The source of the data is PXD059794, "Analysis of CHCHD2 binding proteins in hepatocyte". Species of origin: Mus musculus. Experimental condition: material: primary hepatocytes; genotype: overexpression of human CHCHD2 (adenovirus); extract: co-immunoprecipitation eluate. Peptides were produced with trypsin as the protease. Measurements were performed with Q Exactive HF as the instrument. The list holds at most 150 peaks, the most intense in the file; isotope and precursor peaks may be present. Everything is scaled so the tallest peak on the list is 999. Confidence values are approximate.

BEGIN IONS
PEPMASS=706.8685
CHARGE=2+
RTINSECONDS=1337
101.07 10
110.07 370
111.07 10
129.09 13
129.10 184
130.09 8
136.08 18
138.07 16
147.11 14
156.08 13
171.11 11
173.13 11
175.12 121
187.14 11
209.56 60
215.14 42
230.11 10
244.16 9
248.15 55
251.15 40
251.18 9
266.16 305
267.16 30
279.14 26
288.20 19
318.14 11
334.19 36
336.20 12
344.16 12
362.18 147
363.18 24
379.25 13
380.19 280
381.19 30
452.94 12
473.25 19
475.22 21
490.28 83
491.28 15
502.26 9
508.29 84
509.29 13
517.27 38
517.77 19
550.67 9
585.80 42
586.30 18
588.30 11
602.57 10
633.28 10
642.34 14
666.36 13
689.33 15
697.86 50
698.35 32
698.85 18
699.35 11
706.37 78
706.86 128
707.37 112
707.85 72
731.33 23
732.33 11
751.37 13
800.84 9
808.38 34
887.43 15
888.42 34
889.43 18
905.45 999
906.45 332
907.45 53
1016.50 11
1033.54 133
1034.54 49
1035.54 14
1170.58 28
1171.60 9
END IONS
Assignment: EIHKPGYLANDR - 99%
Mods: none; Elemental formula: C62H97N19O19; Matched intensity: 82%; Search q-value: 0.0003; Organism: Mus musculus; Observed mass: 1411.722 Da; Residues the ladder does not order: A9-D11
Interpreted peaks: H immonium (110.07) | H immonium isotope (111.07) | Y immonium (136.08) | y1 (175.12) | a2 (215.14) | int(IH) (251.15) | int(HK) (266.16) | int(HK) isotope (267.16) | int(PGY) (318.14) | b3-H2O (362.18) | b3-H2O isotope (363.18) | int(IHK) (379.25) | b3 (380.19) | b3 isotope (381.19) | y4 (475.22) | b4-H2O (490.28) | b4-H2O isotope (491.28) | int(PGYLA) (502.26) | b4 (508.29) | b4 isotope (509.29) | y9^2+ (517.27) | y9^2+ isotope (517.77) | y10^2+ (585.80) | y10^2+ isotope (586.30) | y5 (588.30) | y11^2+ (642.34) | parent-H2O^2+ (697.86) | parent-NH3^2+ (698.35) | parent-NH3^2+ isotope (698.85) | parent^2+ (706.86) | parent^2+ isotope (707.37) | y6 (751.37) | y7 (808.38) | y8-H2O (887.43) | y8-NH3 (888.42) | y8-NH3 isotope (889.43) | y8 (905.45) | y8 isotope (906.45) | y8 2nd isotope (907.45) | y9 (1033.54) | y9 isotope (1034.54) | y9 2nd isotope (1035.54) | y10 (1170.58)